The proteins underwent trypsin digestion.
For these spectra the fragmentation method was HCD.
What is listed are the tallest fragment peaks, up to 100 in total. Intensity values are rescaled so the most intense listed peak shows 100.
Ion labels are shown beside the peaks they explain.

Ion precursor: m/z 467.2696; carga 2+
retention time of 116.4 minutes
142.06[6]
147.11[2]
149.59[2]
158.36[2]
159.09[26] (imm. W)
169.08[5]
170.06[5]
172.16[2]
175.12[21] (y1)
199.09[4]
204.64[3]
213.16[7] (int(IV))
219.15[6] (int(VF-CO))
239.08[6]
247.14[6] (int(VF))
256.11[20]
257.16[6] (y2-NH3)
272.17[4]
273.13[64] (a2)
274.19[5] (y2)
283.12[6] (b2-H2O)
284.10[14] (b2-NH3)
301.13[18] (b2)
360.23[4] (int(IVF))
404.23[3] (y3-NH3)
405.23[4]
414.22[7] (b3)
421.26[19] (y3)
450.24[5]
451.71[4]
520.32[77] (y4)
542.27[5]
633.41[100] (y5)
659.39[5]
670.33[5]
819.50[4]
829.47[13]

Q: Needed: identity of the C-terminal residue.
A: The residue is arginine (R).

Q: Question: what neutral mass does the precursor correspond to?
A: The expression (m/z − 1.00728) × 2 evaluates to 932.525 Da.

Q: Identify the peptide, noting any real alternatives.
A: NWIVFVR
Certainty: almost certain

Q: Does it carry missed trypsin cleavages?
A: Zero.

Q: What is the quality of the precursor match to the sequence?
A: Theoretical m/z = 467.2689, thus error = +1.5 ppm.